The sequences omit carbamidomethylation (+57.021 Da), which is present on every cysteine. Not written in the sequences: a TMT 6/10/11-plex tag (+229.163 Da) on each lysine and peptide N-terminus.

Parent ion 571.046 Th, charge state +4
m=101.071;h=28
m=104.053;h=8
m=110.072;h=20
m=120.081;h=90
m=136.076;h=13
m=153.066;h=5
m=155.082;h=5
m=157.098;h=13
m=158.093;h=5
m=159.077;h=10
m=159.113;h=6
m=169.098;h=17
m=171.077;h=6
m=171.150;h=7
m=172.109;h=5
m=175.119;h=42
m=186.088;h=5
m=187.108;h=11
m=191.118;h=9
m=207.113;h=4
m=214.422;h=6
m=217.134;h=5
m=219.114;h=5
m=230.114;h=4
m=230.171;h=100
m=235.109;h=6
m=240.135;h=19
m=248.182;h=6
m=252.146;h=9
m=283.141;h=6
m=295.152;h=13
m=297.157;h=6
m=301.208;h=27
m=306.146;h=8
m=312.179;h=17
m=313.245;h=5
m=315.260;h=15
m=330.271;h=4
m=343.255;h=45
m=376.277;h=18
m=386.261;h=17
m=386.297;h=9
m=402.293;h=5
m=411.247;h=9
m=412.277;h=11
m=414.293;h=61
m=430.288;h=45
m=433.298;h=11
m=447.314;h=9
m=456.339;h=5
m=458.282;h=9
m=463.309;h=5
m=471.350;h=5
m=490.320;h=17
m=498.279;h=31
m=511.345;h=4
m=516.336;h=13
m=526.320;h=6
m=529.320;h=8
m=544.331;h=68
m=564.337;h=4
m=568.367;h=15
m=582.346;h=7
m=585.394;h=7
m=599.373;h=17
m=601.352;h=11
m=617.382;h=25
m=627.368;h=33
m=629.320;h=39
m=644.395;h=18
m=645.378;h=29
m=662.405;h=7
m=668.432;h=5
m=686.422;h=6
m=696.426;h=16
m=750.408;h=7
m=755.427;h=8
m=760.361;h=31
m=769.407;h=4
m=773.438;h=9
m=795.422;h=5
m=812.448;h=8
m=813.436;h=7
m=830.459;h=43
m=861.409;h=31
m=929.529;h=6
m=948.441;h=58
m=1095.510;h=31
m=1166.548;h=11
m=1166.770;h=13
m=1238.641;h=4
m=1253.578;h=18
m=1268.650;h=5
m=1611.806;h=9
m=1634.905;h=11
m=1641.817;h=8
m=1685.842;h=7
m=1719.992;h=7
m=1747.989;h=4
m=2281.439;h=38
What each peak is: 175.119 y1, 312.179 y2, 411.247 y3, 498.279 y4, 629.320 y5, 760.361 y6, 861.409 y7, 948.441 y8, 1095.510 y9, 1166.548 y10, 1253.578 y11, 343.255 b1, 430.288 b2, 544.331 b3, 645.378 b4, 773.438 b5, 830.459 b6, 929.529 b7, 158.093 y1-NH3, 295.152 y2-NH3, 412.277 b2-H2O, 526.320 b3-H2O, 627.368 b4-H2O, 755.427 b5-H2O, 812.448 b6-H2O, 813.436 b6-NH3, 315.260 a1, 402.293 a2, 516.336 a3, 617.382 a4, 157.098 internal-GV, 159.077 internal-SA, 159.113 internal-VS-CO, 169.098 internal-VS-H2O, 186.088 internal-QG, 187.108 internal-VS, 191.118 internal-AF-CO, 207.113 internal-FS-CO, 219.114 internal-AF, 230.114 internal-TQ, 235.109 internal-FS, 306.146 internal-SAF, 101.071 immonium Q, 104.053 immonium M, 110.072 immonium H, 120.081 immonium F, 230.171 intact tag
Proposed peptide: LSNTQGVVSAFSTMMSVHR
Est. probability: 99%
Also possible: none in contention
Mods: only the fixed ones; Monoisotopic mass: 2280.1558 Da; Explained intensity: 66%; Cleavages seen: 18 of 18; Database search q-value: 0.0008; From protein: ATP synthase peripheral stalk subunit OSCP, mitochondrial (ATP5PO, P48047); Residues: 118-136; Protein's organism: Homo sapiens; Neutral mass: 2280.155 Da; Residues the ladder does not order: none

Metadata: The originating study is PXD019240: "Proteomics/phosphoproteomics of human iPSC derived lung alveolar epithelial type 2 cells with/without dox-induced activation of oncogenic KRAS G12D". Origin (species): Homo sapiens. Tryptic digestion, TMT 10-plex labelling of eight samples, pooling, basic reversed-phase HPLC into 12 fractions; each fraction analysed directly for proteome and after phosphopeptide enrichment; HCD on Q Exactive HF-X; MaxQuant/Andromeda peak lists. Experimental condition: strain: iPSC line with NKX2-1 GFP and SFTPC tdTomato reporters; material: iPSC-derived alveolar epithelial type 2 cells; genotype: doxycycline-inducible KRAS G12D in AAVS1; extract: whole proteome; tmt mix: doxycycline vs vehicle. Digest: trypsin. Spectra were acquired on Q Exactive HF-X. Where isotope peaks gave a fragment's charge, it was converted to its singly charged m/z.